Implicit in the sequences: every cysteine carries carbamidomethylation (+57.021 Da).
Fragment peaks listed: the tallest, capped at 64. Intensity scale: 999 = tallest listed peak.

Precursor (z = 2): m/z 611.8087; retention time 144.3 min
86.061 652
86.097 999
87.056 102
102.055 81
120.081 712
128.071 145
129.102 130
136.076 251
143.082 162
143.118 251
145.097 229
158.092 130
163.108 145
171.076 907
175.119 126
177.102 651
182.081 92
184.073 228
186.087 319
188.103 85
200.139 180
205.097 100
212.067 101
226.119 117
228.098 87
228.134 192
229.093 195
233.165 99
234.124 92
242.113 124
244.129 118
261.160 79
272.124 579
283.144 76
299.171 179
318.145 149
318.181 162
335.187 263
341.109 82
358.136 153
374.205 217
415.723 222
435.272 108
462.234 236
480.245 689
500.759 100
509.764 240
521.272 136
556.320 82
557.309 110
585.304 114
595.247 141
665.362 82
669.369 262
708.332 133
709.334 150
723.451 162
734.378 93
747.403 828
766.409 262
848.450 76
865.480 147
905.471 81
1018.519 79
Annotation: imm. L/I (86.10) | imm. F (120.08) | y1-H2O (129.10) | a2 (177.10) | b2 (205.10) | internal P[+15.9949]GT (272.12) | b3 (318.15) | y7++ (374.21) | y8-H2O++ (415.72) | y10-H2O++ (500.76) | y10++ (509.76) | y7 (747.40) | y8 (848.45) | y9 (905.47) | y10 (1018.52)
Match: GFP[+15.9949]GTP[+15.9949]GLP[+15.9949]GFK
Chance of being right: 0.40

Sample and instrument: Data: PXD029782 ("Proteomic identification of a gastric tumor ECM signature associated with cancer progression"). The sample under study is from Homo sapiens. The study characterizes the extracellular matrix proteome of human gastric mucosa to find ECM remodeling linked to gastric cancer. Tissue from nine gastric adenocarcinoma patients (tumor, normal mucosa about 1 cm away and normal mucosa about 5 cm away) was decellularized and analysed by label-free quantitative proteomics. Conditions of this sample: material: normal distant gastric mucosa ECM (decellularized); clinical group: gastric adenocarcinoma patient. Proteins were proteolysed with trypsin. Fragmentation was carried out by HCD, with Q Exactive as the instrument.